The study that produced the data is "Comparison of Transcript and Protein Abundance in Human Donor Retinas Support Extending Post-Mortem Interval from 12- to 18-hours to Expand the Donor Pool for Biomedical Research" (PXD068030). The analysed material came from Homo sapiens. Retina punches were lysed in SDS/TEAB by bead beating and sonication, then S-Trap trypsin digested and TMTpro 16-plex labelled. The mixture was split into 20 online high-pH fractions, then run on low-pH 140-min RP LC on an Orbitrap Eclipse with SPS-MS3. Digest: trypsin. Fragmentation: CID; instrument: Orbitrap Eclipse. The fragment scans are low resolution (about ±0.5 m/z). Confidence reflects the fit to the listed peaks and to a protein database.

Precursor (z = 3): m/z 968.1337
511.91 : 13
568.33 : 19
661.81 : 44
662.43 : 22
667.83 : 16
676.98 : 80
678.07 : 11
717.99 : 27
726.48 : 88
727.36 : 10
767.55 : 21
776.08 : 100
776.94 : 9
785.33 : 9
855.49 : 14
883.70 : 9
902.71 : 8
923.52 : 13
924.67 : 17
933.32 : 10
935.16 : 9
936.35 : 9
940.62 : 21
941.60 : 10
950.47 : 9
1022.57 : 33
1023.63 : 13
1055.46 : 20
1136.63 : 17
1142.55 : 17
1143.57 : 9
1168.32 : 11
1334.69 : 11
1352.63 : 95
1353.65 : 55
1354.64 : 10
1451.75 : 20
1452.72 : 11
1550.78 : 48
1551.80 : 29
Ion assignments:
568.33	y4
940.62	y8
1055.46	y9 +N[+0.9840]
1142.55	y10 +S
1352.63	y12 +PL
676.98	y12²⁺
726.48	y13²⁺ +V
923.52	b6
1022.57	b7 +V
511.91	b7²⁺
1136.63	b8 +N
661.81	b9²⁺ +W
1550.78	b11 +EV
776.08	b11²⁺
924.67	b14²⁺ +PLS
1168.32	b19²⁺
1334.69	y12-H2O
667.83	y12-H2O²⁺
1451.75	b10 or y13
941.60	y8 isotope
1023.63	b7 isotope
1143.57	y10 isotope
1353.65	y12 isotope
1551.80	b11 isotope
Best candidate: [+304.2071]-SATC[+57.0215]AQVNWEVPLSN[+0.9840]GTDVTEYR - 90%
Modifications: a TMTpro tag on the N-terminus, carbamidomethylation on C4 and deamidation on N15
Chemical formula: C118[13C]7H193N31[15N]2O44S
Theoretical neutral mass: 2901.3775 Da
Share of listed intensity explained: 80%
Backbone bonds with an ion: 10 of 22
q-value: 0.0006
Source protein: Fibronectin type-III domain-containing protein 3A (FNDC3A, Q9Y2H6)
Protein positions: 771-793
Order not shown by the fragments: S1-Q6, P12-L13, G16-V19, T20-R23